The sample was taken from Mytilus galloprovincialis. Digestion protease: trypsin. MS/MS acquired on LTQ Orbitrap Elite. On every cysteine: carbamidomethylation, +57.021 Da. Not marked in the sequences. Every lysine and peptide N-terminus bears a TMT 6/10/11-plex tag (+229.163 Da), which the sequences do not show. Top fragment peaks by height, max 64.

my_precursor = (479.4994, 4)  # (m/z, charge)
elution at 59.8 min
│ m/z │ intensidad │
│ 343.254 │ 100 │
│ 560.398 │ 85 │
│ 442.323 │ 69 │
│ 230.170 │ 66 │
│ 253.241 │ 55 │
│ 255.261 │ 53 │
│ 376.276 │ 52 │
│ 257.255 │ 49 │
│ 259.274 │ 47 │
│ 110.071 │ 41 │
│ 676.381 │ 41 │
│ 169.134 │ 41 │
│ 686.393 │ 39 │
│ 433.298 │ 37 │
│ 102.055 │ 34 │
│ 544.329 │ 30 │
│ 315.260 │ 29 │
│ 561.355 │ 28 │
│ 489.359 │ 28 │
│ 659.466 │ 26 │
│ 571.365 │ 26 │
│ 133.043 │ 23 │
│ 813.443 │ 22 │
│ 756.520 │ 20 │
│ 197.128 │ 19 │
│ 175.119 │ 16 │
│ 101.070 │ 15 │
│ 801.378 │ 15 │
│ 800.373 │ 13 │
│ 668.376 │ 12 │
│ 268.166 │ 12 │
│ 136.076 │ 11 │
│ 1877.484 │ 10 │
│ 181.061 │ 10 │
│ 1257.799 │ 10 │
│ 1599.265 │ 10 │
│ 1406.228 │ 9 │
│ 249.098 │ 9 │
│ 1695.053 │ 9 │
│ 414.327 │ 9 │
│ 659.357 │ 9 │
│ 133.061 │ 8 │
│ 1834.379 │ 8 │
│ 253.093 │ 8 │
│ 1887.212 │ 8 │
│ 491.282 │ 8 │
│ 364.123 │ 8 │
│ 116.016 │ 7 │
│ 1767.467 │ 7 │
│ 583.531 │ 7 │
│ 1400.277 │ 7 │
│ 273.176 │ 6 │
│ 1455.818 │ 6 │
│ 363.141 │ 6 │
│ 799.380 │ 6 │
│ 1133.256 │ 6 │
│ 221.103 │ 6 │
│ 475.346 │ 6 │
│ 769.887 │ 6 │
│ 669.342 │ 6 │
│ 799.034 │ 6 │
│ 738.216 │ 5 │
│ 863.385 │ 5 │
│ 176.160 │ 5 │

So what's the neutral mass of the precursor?
1913.968 Da, from (m/z − 1.00728) × 4.

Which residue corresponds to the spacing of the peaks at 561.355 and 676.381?
The match is aspartate (D): gap 115.026, residue mass 115.027.

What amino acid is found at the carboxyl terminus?
Lysine (K)

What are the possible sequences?
LVEDCQQHDQGK 0.99

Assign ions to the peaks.
b1 (343.25); b2 (442.32); tag ion (230.17); y1 (376.28); immonium H (110.07); y4 (676.38); b4 (686.39); y2 (433.30); immonium E (102.06); y3-17 (544.33); a1 (315.26); y3 (561.36); b3 (571.37); immonium C(cam) (133.04); y5 (813.44); immonium Q (101.07); b4-18 (668.38); a2 (414.33); y4-17 (659.36)